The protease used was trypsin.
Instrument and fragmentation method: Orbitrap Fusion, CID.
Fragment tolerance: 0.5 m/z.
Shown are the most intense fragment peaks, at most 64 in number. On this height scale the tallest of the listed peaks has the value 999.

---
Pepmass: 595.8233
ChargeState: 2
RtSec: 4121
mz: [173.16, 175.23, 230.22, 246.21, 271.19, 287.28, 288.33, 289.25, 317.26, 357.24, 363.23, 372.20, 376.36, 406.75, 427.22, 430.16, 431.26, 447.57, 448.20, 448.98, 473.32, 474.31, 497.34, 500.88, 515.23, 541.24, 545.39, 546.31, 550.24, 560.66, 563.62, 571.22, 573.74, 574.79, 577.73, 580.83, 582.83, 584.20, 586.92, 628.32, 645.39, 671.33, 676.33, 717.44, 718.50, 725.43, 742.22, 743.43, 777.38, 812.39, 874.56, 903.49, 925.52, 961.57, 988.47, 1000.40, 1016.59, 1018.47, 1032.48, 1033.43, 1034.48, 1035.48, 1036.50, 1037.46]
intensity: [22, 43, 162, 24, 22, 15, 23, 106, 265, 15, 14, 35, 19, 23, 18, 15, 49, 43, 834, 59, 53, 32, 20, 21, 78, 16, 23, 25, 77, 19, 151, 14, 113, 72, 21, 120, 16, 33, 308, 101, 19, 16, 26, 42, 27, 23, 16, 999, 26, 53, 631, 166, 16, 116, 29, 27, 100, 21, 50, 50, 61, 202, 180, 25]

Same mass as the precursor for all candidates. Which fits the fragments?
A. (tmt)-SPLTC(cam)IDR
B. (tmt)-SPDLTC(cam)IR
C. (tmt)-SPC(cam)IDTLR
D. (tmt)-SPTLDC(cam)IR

D - (tmt)-SPTLDC(cam)IR.

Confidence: 0.99
Ion assignments: 743.43 b5 | 448.20 y3 | 874.56 y7 | 586.92 parent-18(2+) | 317.26 b1 | 903.49 b6 | 289.25 a1 | 628.32 b4 | 1016.59 b7 | 515.23 b3 | 431.26 y3-17 | 175.23 y1 | 777.38 y6 | 676.33 y5 | 546.31 y4-17 | 288.33 y2 | 725.43 b5-18 | 545.39 y4-18 | 271.19 y2-17 | 497.34 b3-18